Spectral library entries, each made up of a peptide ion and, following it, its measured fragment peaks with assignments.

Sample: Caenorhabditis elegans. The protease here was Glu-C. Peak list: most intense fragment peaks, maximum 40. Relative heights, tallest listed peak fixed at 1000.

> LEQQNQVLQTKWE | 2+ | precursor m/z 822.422
334.121 [26]
462.226 [20] [y3]
499.232 [37]
563.275 [55] [y4]
613.296 [16] [b5]
691.339 [50] [y5]
724.324 [15] [b6-NH3]
741.360 [23] [b6]
748.898 [24] [b12(2+)]
749.401 [40] [b12(2+) M+1]
804.430 [68] [y6]
806.429 [14]
813.913 [51] [precursor-NH3(2+)]
840.424 [36] [b7]
903.495 [41] [y7]
936.492 [23] [b8-NH3]
953.497 [43] [b8]
1032.563 [10]
1081.562 [31] [b9]
1145.587 [14] [y9]
1182.614 [16] [b10]
1310.697 [22] [b11]
1384.698 [31] [y11-NH3]
1401.690 [105] [y11]
1469.782 [12]
1532.836 [31]
1608.798 [12]
1627.824 [53]
1643.842 [1000] [precursor]
1647.874 [361]
Estimated probability: 99%